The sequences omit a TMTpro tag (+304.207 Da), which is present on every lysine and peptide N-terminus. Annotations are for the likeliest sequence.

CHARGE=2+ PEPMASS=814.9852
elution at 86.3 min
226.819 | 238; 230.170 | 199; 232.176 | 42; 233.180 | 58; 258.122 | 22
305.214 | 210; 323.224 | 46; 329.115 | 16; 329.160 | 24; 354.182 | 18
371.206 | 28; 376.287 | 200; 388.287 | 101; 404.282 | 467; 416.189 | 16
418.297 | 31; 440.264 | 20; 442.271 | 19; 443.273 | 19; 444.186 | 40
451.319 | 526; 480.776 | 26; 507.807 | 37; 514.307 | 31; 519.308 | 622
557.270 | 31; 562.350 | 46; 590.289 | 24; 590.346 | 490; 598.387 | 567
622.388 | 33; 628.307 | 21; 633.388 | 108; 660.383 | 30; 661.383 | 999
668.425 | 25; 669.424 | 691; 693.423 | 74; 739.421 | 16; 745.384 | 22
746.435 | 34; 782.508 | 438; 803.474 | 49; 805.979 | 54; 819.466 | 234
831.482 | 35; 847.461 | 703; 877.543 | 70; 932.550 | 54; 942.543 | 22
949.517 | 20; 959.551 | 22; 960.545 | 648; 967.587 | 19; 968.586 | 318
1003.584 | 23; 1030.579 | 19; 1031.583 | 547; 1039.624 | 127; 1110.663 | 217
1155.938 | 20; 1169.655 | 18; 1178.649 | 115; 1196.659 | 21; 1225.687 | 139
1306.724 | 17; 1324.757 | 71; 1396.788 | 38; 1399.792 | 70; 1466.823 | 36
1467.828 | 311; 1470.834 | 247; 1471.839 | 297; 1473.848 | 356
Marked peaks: {"y1": 451.319, "y2": 598.387, "y3": 669.424, "y4": 782.508, "y5": 968.586, "y6": 1039.624, "y7": 1110.663, "y8": 1225.687, "b1": 404.282, "b2": 519.308, "b3": 590.346, "b4": 661.383, "b5": 847.461, "b6": 960.545, "b7": 1031.583, "b8": 1178.649, "b6-H2O": 942.543, "a1": 376.287, "a3": 562.350, "a4": 633.388, "a5": 819.466, "a6": 932.550, "a7": 1003.584, "prec-H2O++": 805.979, "internal AW": 258.122, "internal AAW": 329.160, "internal AWL": 371.206, "internal DAAW": 444.186, "whole tag": 305.214}
Possible sequences:
* VDAAWLAFK	0.99
Mods: only the fixed ones
Formula: C66[13C]14H123N13[15N]4O18
Precursor error: -1.5 ppm
Matched intensity: 75%
Bond coverage: 8 of 8
From protein: Mcp protein (mcp, Q6MPC5)
Residues: 118-126
Protein's organism: Bdellovibrio bacteriovorus
Observed mass: 1627.956 Da
Residues whose order the peaks leave open: none

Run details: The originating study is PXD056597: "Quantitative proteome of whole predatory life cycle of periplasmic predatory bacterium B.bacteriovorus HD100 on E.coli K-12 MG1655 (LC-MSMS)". Source species: Bdellovibrio bacteriovorus HD100. Recorded for this sample: strain: HD100 and K-12 MG1655; material: cell pellet; genotype: wild type; medium: Ca/HEPES buffer. Cleavage enzyme: trypsin. Acquired on Orbitrap Fusion Lumos.